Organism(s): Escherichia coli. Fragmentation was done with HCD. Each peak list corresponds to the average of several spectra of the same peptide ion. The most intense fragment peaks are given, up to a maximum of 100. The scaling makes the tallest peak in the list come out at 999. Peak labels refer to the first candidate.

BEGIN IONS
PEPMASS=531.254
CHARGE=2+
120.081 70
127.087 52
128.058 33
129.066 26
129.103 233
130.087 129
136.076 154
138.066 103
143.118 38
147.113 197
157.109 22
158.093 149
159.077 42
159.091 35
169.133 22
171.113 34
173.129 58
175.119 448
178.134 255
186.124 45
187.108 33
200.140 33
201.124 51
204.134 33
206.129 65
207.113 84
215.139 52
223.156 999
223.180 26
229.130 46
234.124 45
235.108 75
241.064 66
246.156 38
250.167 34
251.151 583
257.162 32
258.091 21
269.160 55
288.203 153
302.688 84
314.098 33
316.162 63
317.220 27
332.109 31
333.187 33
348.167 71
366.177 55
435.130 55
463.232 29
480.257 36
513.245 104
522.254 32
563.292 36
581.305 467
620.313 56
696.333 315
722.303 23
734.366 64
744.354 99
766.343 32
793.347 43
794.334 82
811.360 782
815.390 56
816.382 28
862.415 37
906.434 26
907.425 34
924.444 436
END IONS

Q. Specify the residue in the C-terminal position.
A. R, arginine.

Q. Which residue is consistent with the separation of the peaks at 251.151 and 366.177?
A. The match is asparagine (N) with deamidation: gap 115.026, residue mass 115.027.

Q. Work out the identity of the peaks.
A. 175.119 [y1], 246.156 [y2], 333.187 [y3], 480.257 [y4], 581.305 [y5], 696.333 [y6], 811.360 [y7], 924.444 [y8], 251.151 [b2], 366.177 [b3], 157.109 [y1-H2O], 158.093 [y1-NH3], 229.130 [y2-NH3], 316.162 [y3-NH3], 463.232 [y4-NH3], 563.292 [y5-H2O], 793.347 [y7-H2O], 794.334 [y7-NH3], 906.434 [y8-H2O], 907.425 [y8-NH3], 348.167 [b3-H2O], 223.156 [a2], 522.254 [parent-H2O 2+], 159.077 [int. SA], 207.113 [int. FS-CO], 235.108 [int. FS], 314.098 [int. N(+0.98)DT-H2O], 332.109 [int. N(+0.98)DT], 120.081 [F immonium]

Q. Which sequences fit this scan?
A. HLN(+0.98)DTFSAR
Estimated probability: 99%
Not ruled out: none